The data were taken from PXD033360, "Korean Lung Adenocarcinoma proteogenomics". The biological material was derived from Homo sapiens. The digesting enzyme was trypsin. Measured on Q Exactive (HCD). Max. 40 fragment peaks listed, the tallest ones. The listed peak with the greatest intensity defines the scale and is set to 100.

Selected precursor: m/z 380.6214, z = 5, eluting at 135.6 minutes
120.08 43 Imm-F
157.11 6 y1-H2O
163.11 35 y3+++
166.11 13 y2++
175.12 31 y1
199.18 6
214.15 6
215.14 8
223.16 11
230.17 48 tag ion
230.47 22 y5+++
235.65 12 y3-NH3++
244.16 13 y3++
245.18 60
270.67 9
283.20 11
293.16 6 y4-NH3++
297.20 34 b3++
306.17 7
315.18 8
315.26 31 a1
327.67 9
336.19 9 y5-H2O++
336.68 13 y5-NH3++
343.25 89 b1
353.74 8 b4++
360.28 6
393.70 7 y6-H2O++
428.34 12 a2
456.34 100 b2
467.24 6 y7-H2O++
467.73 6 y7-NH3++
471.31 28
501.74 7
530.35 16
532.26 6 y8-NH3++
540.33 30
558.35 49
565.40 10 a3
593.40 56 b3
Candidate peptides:
1. (+229.16)-LLHILEFDSDRRR | 99%
PTMs: a TMT 6/10/11-plex tag on the N-terminus; Monoisotopic mass: 1898.0689 Da; Share of listed intensity explained: 70%; Backbone bonds with an ion: 8 of 12; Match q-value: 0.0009; From protein: Phospholipid-transporting ATPase IF (ATP11B, Q9Y2G3); Measured neutral mass: 1898.071 Da